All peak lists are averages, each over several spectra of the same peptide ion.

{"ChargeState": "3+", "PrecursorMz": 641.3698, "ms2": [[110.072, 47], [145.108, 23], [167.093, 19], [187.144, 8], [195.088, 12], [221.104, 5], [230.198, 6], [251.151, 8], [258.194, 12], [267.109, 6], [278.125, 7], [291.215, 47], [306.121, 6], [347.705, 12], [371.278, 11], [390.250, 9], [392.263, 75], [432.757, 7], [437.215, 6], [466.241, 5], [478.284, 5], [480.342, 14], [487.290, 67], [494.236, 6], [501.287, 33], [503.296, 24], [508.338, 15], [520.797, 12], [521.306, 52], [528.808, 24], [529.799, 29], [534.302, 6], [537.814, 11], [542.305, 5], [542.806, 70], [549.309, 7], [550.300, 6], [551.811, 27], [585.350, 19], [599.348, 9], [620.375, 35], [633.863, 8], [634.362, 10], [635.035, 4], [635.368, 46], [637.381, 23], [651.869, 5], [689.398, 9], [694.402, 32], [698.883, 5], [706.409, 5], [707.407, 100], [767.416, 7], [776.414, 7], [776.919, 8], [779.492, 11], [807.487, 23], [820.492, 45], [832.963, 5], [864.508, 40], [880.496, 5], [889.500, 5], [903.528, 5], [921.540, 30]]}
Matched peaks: 291.215 = y1 +K[iTRAQ4plex], 392.263 = y2 +T, 521.306 = y3 +E, 620.375 = y4 +V, 707.407 = y5 +S, 820.492 = y6 +I, 921.540 = y7 +T, 529.799 = y8++ +H, 776.414 = y13++, 832.963 = y14++ +L, 258.194 = b1 +[iTRAQ4plex]-L, 371.278 = b2 +L, 508.338 = b3 +H, 637.381 = b4 +E, 694.402 = b5 +G, 347.705 = b5++, 807.487 = b6 +I, 864.508 = b7 +G, 432.757 = b7++, 501.287 = b8++ +H, 551.811 = b9++ +T, 651.869 = b11++ +IS, 503.296 = y3-H2O, 689.398 = y5-H2O, 903.528 = y7-H2O, 520.797 = y8-H2O++, 549.309 = y9-H2O++, 634.362 = y11-H2O++, 698.883 = y12-H2O++, 767.416 = y13-H2O++, 542.806 = b9-H2O++, 599.348 = b10-H2O++, 230.198 = a1, 480.342 = a3, 779.492 = a6, 635.368 = parent-H2O+++, 167.093 = internal GH-CO, 195.088 = internal GH, 251.151 = internal LH, 267.109 = internal HE, 437.215 = internal LHEG, 110.072 = imm(H), 145.108 = intact tag, 776.919 = y13++ isotope
Sequences that fit:
1. [iTRAQ4plex]-LLHEGIGHTISVETK[iTRAQ4plex] | 0.99
Modified residues: an iTRAQ 4-plex tag on the N-terminus and an iTRAQ 4-plex tag on K15; Chemical formula: C80[13C]6H144N22[15N]2O25; Theoretical neutral mass: 1921.0876 Da; Explained intensity: 83%; Backbone bonds with an ion: 14 of 14; Residues the ladder does not order: none

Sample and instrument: Sample species: Plasmodium falciparum. These are HCD spectra.